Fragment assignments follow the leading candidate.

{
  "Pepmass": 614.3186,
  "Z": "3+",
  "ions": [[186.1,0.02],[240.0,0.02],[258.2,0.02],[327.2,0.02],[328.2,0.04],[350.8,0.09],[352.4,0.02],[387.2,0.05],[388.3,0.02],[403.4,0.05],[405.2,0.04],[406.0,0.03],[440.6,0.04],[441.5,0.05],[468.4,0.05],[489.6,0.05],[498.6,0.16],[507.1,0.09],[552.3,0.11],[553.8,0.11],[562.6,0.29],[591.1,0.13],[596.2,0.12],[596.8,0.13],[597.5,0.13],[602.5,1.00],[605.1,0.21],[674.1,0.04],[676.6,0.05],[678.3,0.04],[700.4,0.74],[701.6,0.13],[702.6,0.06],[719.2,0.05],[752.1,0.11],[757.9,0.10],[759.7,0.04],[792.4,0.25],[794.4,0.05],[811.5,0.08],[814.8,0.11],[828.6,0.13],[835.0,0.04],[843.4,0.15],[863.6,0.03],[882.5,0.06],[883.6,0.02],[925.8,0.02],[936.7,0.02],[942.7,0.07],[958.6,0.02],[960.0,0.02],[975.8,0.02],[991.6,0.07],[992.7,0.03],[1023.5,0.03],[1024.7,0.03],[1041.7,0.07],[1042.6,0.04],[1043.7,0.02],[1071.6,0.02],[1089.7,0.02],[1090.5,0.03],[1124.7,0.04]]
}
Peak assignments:
- y3, 403.4
- y6, 700.4
- y6(2+), 350.8
- y7, 828.6
- y8, 942.7
- y12(2+), 719.2
- y13(2+), 792.4
- b2, 258.2
- b3, 405.2
- b8(2+), 507.1
- b3-H2O, 387.2
- b7-NH3, 882.5
- b8-H2O(2+), 498.6
- b9-H2O(2+), 562.6
- y6 iso1, 701.6
- b7-NH3 iso1, 883.6
First choice: QEFK[Label:13C(6)15N(2)]QETNQPTVTFK[Label:13C(6)15N(2)]
Estimated confidence: very strong, 99%
Modified residues: a heavy SILAC label on K4 and a heavy SILAC label on K15
Monoisotopic mass: 1839.9338 Da
Explained intensity: 38%
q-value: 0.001
Organism: Staphylococcus aureus
Order not fixed by the main ion series: Q1-E2, K4-T7, P10-V12, T13-K15

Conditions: Organism(s): Staphylococcus aureus subsp. aureus str. Newman. Recorded for this sample: strain: Newman; material: cells; medium: chemically defined medium without methionine; treatment: methionine addition after methionine deprivation; dose: 10 mM methionine. The protein sample was treated with trypsin for digestion. Fragments were measured at unit resolution, so match them within 0.5 m/z.